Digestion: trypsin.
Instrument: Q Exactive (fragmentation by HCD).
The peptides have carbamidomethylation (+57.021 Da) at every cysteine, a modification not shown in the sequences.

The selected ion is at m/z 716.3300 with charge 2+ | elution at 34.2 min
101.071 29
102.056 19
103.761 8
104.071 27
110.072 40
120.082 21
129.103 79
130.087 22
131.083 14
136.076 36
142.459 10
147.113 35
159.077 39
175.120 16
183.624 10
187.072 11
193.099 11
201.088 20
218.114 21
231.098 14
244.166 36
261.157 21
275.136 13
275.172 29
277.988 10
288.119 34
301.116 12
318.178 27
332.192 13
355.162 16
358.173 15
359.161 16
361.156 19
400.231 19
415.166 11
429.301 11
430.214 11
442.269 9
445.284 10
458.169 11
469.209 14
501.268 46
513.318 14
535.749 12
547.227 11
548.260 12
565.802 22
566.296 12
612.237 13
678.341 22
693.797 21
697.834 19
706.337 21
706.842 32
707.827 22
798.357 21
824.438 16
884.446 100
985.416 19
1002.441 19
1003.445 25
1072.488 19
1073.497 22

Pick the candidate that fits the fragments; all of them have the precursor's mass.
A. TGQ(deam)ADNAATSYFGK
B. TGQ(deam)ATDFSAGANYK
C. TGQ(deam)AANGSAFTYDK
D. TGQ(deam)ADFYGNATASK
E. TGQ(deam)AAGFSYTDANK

Choice E (TGQ(deam)AAGFSYTDANK).

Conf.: fairly confident
Annotated peaks: y(1)-H2O at 129.103, b(2) at 159.077, imm(Y) at 136.076, y(1) at 147.113, b(3) at 288.119, y(10) at 1073.497, y(1)-NH3 at 130.087, y(7) at 798.357, y(2) at 261.157, imm(F) at 120.082, y(9) at 1002.441, b(10) at 985.416, b(4) at 359.161, a(2) at 131.083, b(6)-H2O at 469.209, y(3) at 332.192, int(DAN) at 301.116, y(5) at 548.260